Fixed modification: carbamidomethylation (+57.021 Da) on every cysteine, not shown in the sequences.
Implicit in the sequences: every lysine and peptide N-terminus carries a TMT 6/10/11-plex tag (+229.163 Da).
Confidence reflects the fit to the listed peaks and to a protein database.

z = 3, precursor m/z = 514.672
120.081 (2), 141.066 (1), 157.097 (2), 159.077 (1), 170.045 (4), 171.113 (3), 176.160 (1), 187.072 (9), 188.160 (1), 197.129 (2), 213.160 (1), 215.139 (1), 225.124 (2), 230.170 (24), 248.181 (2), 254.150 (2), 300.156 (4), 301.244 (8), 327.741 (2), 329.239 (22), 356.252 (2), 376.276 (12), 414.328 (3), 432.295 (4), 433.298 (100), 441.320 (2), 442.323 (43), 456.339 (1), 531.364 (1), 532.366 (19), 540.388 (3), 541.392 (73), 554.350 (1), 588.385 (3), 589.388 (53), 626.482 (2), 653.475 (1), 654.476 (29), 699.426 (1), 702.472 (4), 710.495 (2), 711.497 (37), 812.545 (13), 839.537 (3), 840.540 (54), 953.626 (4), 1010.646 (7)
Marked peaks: 376.276 y1 +K, 433.298 y2 +G, 532.366 y3 +V, 589.388 y4 +G, 702.472 y5 +L, 329.239 b1 +V, 442.323 b2 +L, 541.392 b3 +V, 654.476 b4 +I, 711.497 b5 +G, 840.540 b6 +E, 953.626 b7 +L, 1010.646 b8 +G, 301.244 a1, 414.328 a2, 626.482 a4, 812.545 a6, 157.097 GV internal, 159.077 GE-CO internal, 171.113 IG internal, 187.072 GE internal, 213.160 LV internal, 300.156 IGE internal, 230.170 whole tag
What it could be:
1. VLVIGELGVGK (confidence 99%)
Modifications: only the fixed ones
Protein match: Ras-related protein Rab-32 (RAB32, Q13637)
Species: Homo sapiens
Neutral mass: 1540.994 Da
Order not fixed by the main ion series: none

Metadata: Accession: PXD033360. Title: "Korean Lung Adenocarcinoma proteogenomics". Biological source: Homo sapiens. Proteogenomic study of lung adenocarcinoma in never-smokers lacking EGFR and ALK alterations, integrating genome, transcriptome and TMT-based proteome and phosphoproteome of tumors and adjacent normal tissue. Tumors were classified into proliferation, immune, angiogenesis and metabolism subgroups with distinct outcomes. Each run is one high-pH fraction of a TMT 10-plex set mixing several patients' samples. Recorded for this sample: material: lung tissue; clinical group: never-smoker lung adenocarcinoma without EGFR or ALK alteration; extract: tryptic peptides, high-pH reversed-phase fraction, global proteome; fraction: 24. The protein sample was treated with trypsin for digestion. Spectra from Q Exactive, fragmentation method HCD.